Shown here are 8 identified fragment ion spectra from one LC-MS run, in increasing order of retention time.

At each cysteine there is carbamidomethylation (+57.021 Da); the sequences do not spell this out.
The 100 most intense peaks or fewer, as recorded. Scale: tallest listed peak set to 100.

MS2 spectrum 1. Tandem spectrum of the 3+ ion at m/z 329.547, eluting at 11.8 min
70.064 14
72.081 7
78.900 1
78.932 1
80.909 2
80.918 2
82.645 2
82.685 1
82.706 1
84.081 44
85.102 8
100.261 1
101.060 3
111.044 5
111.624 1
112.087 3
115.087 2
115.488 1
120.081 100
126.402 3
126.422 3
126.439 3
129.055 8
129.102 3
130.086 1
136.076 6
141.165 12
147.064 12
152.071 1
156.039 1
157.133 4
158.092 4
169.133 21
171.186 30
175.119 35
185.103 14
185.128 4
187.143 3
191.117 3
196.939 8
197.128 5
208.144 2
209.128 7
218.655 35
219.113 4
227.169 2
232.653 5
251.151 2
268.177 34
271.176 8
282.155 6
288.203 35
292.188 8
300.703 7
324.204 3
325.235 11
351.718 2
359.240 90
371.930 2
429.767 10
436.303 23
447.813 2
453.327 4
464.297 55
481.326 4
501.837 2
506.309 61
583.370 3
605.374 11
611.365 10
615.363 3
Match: KRPVFALR
Est. probability: 0.99
Formula: C46H79N15O9; Calculated mass: 985.6185 Da; Source protein: White collar 1 protein (SMACR_03527, A0A8S8ZZF4); Protein positions: 675-682
Labelled peaks: 70.064: immonium P, 72.081: immonium V, 84.081: immonium K-NH3, 112.087: immonium R-NH3, 120.081: immonium F, 157.133: int. AL-CO, 158.092: y1-NH3, 169.133: int. PV-CO, 175.119: y1, 185.128: int. AL, 191.117: int. FA-CO, 197.128: int. PV, 219.113: int. FA, 232.653: b4-NH3(2+), 268.177: b2-NH3, 271.176: y2-NH3, 288.203: y2, 351.718: y6(2+), 359.240: y3, 429.767: y7(2+), 453.327: a4, 464.297: b4-NH3, 481.326: b4, 506.309: y4, 605.374: y5, 611.365: b5-NH3

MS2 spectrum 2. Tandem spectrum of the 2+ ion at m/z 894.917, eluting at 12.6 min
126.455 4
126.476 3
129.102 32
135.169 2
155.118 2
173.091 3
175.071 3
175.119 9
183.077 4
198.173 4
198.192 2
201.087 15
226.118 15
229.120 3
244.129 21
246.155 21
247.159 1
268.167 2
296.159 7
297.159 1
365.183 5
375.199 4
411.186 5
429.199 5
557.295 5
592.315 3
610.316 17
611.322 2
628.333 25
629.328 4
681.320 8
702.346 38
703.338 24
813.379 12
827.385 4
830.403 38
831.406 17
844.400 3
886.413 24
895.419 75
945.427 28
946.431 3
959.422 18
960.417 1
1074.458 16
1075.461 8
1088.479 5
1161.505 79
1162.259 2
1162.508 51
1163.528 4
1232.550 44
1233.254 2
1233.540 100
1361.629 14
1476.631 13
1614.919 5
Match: EALDKASEDQPTEEAR
Est. probability: 0.99
Formula: C72H117N21O32; Calculated mass: 1787.8174 Da; Source protein: DUF6987 domain-containing protein (SMACR_01815, A0A8S9A5T4); Protein positions: 164-179
Labelled peaks: 173.091: a2, 175.119: y1, 183.077: b2-H2O, 201.087: b2, 226.118: int. QP, 229.120: int. LD, 244.129: int. DK, 246.155: y2, 247.159: y2 M+1, 296.159: b3-H2O, 375.199: y3, 411.186: b4-H2O, 429.199: b4, 557.295: b5, 610.316: b6-H2O, 611.322: b6-H2O M+1, 628.333: b6, 702.346: y6, 813.379: y7-NH3, 827.385: b8-NH3, 830.403: y7, 831.406: y7 M+1, 844.400: b8, 886.413: prec-NH3(2+), 945.427: y8, 946.431: y8 M+1, 959.422: b9, 1074.458: y9, 1075.461: y9 M+1, 1161.505: y10, 1162.508: y10 M+1, 1232.550: y11

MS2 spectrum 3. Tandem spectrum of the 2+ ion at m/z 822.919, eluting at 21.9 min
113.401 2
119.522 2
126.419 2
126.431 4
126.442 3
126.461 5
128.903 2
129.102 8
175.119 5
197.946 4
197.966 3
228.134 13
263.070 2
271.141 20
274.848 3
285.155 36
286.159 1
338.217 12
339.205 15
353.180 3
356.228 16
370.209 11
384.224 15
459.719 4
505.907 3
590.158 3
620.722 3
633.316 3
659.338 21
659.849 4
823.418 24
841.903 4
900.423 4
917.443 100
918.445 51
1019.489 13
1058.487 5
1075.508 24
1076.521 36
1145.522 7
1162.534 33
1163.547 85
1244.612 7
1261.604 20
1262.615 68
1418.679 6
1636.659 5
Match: LNGVVSGTPSTSGGAGQR
Est. probability: 0.90
Formula: C66H113N23O26; Calculated mass: 1643.8227 Da; Source protein: U1-type domain-containing protein (SMACR_07129, A0A8S8ZRR3); Protein positions: 68-85
Labelled peaks: 175.119: y1, 228.134: b2, 271.141: int. NGV, 285.155: b3, 286.159: b3 M+1, 356.228: a4, 370.209: int. NGVV, 384.224: b4, 900.423: y10-NH3, 917.443: y10, 918.445: y10 M+1, 1058.487: y12-NH3, 1075.508: y12, 1145.522: y13-NH3, 1162.534: y13, 1261.604: y14

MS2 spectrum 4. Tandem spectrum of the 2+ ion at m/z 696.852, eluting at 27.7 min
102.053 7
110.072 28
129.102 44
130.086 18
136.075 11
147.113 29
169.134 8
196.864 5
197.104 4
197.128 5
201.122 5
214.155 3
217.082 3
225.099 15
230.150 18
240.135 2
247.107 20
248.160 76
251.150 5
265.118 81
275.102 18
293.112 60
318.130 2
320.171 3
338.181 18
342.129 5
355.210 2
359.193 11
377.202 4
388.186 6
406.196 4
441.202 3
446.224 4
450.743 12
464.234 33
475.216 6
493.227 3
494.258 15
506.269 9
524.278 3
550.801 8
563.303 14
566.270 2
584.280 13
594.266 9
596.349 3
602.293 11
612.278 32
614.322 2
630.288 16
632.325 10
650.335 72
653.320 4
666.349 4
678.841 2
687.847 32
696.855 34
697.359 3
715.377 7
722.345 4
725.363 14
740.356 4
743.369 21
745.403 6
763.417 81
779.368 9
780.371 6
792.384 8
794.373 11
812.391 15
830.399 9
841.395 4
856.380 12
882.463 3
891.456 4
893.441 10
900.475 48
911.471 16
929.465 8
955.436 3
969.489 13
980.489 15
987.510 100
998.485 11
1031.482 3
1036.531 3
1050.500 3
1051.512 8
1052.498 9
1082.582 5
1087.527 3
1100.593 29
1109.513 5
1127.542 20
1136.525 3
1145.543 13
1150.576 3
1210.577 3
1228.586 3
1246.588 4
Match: EYLSHLSVSETK
Est. probability: 0.99
Formula: C61H97N15O22; Calculated mass: 1391.6933 Da; Source protein: Uncharacterized protein (SMACR_12071, A0A8S8ZY69); Protein positions: 1199-1210
Labelled peaks: 102.053: a1, 110.072: immonium H, 129.102: y1-H2O, 130.086: y1-NH3, 136.075: immonium Y, 147.113: y1, 197.104: int. SH-CO, 201.122: int. LS, 217.082: int. SE, 225.099: int. SH, 230.150: y2-H2O, 248.160: y2, 251.150: int. HL, 265.118: a2, 275.102: b2-H2O, 293.112: b2, 318.130: int. SET, 320.171: int. LSH-H2O, 338.181: int. LSH, 359.193: y3-H2O, 377.202: y3, 388.186: b3-H2O, 406.196: b3, 446.224: y4-H2O, 450.743: y8(2+), 464.234: y4, 475.216: b4-H2O, 493.227: b4, 494.258: y9(2+), 550.801: y10(2+), 563.303: y5, 602.293: a5, 612.278: b5-H2O, 630.288: b5, 632.325: y11(2+), 650.335: y6, 687.847: prec-H2O(2+), 696.855: prec(2+), 697.359: prec(2+) M+1, 715.377: a6, 725.363: b6-H2O, 743.369: b6, 745.403: y7-H2O, 763.417: y7, 812.391: b7-H2O, 830.399: b7, 882.463: y8-H2O, 900.475: y8, 929.465: b8, 969.489: y9-H2O, 987.510: y9, 998.485: b9-H2O, 1082.582: y10-H2O, 1100.593: y10, 1127.542: b10-H2O, 1145.543: b10, 1228.586: b11-H2O, 1246.588: b11

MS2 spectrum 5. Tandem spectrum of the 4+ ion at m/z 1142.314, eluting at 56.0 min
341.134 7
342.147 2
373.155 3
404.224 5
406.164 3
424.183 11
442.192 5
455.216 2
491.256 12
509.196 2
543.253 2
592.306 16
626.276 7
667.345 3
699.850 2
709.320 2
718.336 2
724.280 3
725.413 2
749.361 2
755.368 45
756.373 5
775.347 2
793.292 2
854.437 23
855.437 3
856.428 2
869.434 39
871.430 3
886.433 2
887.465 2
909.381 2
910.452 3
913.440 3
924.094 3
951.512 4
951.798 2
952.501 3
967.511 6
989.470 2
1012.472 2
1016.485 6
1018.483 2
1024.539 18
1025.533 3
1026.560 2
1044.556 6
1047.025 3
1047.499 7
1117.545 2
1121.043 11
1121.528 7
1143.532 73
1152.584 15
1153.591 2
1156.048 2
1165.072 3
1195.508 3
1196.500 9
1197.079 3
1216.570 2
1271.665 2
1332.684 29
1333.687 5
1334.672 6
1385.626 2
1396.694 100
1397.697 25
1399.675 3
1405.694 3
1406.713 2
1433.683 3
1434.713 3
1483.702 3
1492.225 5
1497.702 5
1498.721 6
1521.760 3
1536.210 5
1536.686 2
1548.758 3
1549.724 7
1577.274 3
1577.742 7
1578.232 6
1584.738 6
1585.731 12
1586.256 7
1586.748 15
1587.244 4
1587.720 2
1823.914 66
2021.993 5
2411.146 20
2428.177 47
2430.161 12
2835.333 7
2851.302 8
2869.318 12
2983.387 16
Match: KPEIKEPEPELDTKEEEAFSTPNETISTPM[Oxidation]QGLVYTSTQR
Est. probability: 0.90
Formula: C197H313N49O73S; Calculated mass: 4565.2007 Da; Source protein: BTB domain-containing protein (SMACR_07310, A0A8S8ZHR1); Protein positions: 517-556
Labelled peaks: 373.155: int. PM[Oxidation]Q, 404.224: y3, 442.192: int. TPNE, 455.216: int. PELD, 491.256: y4, 592.306: y5, 725.413: b6, 749.361: y13(2+), 755.368: y6, 756.373: y6 M+1, 854.437: y7, 855.437: y7 M+1, 951.512: b8, 967.511: y8, 1012.472: y18-H2O(2+), 1024.539: y9, 1047.025: b18(2+), 1152.584: y10, 1153.591: y10 M+1, 1332.684: y12-CH4SO, 1333.687: y12-CH4SO M+1, 1396.694: y12, 1397.697: y12 M+1, 1405.694: b12, 1497.702: y13, 1577.274: b28-NH3(2+), 1584.738: y14, 1585.731: b28(2+), 2021.993: b17, 2411.146: b21-NH3, 2428.177: b21, 2851.302: b25-H2O, 2869.318: b25

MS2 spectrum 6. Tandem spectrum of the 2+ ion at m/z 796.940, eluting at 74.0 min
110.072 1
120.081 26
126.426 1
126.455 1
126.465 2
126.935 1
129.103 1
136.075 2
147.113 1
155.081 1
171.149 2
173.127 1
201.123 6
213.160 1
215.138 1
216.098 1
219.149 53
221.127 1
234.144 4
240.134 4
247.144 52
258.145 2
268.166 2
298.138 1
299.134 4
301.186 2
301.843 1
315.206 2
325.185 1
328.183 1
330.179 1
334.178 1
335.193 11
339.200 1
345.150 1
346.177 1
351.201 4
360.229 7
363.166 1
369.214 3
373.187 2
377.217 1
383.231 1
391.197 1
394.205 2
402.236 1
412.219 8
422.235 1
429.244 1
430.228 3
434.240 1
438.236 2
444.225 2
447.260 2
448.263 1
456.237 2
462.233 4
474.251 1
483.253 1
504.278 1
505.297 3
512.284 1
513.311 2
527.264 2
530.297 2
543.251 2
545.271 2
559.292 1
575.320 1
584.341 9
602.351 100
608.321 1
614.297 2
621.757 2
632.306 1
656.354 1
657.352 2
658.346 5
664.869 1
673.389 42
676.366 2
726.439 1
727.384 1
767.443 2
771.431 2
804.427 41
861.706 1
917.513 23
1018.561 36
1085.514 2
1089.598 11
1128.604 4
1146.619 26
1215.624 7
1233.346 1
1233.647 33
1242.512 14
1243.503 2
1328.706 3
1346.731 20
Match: FVLSGATLMAPGLTSK
Est. probability: 0.99
Formula: C72H121N17O21S; Calculated mass: 1591.8644 Da; Source protein: Translation machinery-associated protein 20 (SMACR_03761, A0A8S8ZH57); Protein positions: 106-121
Labelled peaks: 120.081: immonium F, 129.103: y1-H2O, 147.113: y1, 155.081: int. PG, 173.127: int. LS-CO, 201.123: int. LS, 213.160: int. VL, 215.138: int. TL, 216.098: int. SGA, 219.149: a2, 234.144: y2, 240.134: int. LSG-H2O, 247.144: b2, 258.145: int. LSG, 268.166: int. PGL, 335.193: y3, 339.200: int. APGL, 346.177: int. TLM, 360.229: b3, 369.214: int. PGLT, 394.205: y8-NH3(2+), 447.260: b4, 504.278: b5, 505.297: y5, 575.320: b6, 584.341: y6-H2O, 602.351: y6, 608.321: y13-H2O(2+), 664.869: y14-H2O(2+), 673.389: y7, 676.366: b7, 804.427: y8, 917.513: y9, 1018.561: y10, 1089.598: y11, 1128.604: y12-H2O, 1146.619: y12, 1233.647: y13, 1346.731: y14

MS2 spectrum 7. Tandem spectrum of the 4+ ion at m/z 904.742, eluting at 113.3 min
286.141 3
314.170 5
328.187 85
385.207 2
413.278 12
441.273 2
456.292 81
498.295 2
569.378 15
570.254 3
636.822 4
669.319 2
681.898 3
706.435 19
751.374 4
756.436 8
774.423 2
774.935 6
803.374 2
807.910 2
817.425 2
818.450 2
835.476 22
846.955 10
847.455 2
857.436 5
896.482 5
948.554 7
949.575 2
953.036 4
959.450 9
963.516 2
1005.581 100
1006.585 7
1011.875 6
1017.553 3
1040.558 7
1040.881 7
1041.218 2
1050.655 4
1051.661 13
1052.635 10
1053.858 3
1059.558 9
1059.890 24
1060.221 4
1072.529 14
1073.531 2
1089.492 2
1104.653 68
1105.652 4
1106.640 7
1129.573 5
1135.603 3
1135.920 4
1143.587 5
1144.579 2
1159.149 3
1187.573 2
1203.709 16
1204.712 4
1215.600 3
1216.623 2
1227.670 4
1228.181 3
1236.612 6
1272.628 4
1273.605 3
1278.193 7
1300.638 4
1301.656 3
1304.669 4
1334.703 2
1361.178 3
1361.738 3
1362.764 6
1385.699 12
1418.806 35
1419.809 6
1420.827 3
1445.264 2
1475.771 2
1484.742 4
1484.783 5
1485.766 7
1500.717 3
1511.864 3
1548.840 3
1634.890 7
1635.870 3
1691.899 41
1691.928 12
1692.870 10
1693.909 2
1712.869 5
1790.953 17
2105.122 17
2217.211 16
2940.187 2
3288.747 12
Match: VLDIGSGSGYLTHVIAELVGSEGGTVVGLEHIPALR
Est. probability: 0.99
Formula: C161H263N43O51; Calculated mass: 3614.9308 Da; Source protein: protein-L-isoaspartate(D-aspartate) O-methyltransferase (SMACR_07566, A0A8S8ZZR7); Protein positions: 87-122
Labelled peaks: 286.141: int. DIG, 314.170: int. IAE, 328.187: b3, 441.273: b4, 456.292: y4, 498.295: b5, 569.378: y5, 706.435: y6, 774.423: y15(2+), 818.450: y24(3+), 835.476: y7, 948.554: y8, 1005.581: y9, 1006.585: y9 M+1, 1104.653: y10, 1105.652: y10 M+1, 1203.709: y11, 1204.712: y11 M+1, 1300.638: b13, 1334.703: b28(2+), 1418.806: y14, 1419.809: y14 M+1, 1634.890: y16, 1635.870: y33-H2O(2+), 1691.899: y17, 1693.909: y34-NH3(2+), 1712.869: b17, 1790.953: y18, 2217.211: y22, 3288.747: y33

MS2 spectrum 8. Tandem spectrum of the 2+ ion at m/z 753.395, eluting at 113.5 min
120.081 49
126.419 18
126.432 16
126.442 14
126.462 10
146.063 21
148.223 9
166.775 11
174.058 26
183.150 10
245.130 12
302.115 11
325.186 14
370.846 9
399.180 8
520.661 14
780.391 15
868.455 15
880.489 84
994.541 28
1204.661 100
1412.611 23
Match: [Acetyl]-MQPLNPFLSAFAK
Est. probability: 0.90
Formula: C71H108N16O18S; Calculated mass: 1504.7748 Da; Source protein: VPS9 domain-containing protein (SMACR_04942, A0A8S8ZCM2); Protein positions: 1-13
Labelled peaks: 120.081: immonium F, 146.063: a1, 174.058: b1, 302.115: b2, 325.186: int. PLN, 880.489: y8, 994.541: y9, 1204.661: y11

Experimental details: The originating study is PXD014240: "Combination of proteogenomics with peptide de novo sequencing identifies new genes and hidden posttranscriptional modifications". The origin of the sample is Sordaria macrospora. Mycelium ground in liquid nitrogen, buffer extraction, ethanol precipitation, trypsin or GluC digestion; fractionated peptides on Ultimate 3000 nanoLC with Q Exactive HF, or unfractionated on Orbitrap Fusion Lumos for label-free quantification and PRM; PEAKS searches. Sample details: strain: R19027 (wild type); genotype: wild type; genome: PRJNA391581; material: mycelium; time: 7 days; medium: BMM liquid medium; method: trypsin digestion, pH 8. Proteins were digested with trypsin.